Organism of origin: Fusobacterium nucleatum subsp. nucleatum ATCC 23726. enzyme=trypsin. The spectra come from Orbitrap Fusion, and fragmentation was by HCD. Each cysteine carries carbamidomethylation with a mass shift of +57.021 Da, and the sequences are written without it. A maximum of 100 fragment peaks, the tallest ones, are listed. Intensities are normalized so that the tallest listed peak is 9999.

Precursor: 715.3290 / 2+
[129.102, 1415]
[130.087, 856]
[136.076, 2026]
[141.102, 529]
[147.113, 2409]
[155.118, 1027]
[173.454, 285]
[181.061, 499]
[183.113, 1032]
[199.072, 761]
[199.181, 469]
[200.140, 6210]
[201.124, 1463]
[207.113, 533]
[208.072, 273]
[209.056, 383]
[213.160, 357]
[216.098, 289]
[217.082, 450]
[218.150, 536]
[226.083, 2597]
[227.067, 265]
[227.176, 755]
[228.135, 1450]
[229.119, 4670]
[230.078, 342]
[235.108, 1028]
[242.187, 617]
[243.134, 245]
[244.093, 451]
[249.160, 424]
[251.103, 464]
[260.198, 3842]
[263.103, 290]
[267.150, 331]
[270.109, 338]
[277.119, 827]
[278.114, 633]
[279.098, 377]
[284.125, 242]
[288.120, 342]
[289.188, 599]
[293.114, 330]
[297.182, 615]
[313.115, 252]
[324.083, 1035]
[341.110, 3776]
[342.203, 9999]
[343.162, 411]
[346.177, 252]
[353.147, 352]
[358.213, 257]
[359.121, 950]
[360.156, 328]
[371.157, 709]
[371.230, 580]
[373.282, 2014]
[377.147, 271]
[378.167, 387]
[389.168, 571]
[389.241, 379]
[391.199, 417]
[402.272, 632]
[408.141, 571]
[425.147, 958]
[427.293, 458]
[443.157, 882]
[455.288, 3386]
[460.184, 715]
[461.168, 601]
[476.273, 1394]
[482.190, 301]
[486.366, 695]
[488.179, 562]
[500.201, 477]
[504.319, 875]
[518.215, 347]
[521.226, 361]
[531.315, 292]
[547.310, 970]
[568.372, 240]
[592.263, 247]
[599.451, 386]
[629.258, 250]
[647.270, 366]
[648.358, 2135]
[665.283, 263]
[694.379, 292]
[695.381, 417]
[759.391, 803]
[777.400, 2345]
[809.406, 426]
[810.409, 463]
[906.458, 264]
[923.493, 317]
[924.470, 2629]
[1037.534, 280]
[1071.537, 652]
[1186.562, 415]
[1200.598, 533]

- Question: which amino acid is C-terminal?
  It is lysine (K).

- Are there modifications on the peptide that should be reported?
  Modifications to report: none.

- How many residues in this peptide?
  The peptide has 12 residues.

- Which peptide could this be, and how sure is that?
  ENDFFETASEIK
Assignment confidence: high

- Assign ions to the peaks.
  129.10 is y1-H2O, 130.09 is y1-NH3, 147.11 is y1, 216.10 is a2, 226.08 is b2-H2O, 227.07 is b2-NH3, 242.19 is y2-H2O, 244.09 is b2, 260.20 is y2, 270.11 is int ASE-H2O, 288.12 is int ASE, 341.11 is b3-H2O, 359.12 is b3, 360.16 is int FET-H2O, 371.23 is y3-H2O, 377.15 is int NDF, 378.17 is int FET, 389.17 is int ETAS, 389.24 is y3, 476.27 is y4, 488.18 is b4-H2O, 547.31 is y5, 648.36 is y6, 759.39 is y7-H2O, 777.40 is y7, 906.46 is y8-H2O, 924.47 is y8, 1071.54 is y9, 1186.56 is y10

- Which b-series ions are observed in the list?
  b2 and b3.

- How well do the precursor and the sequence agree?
  Calculated m/z: 715.3277; error: +1.8 ppm.

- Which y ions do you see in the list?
  y1, y2, y3, y4, y5, y6, y7, y8, y9 and y10.

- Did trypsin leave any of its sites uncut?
  No, none.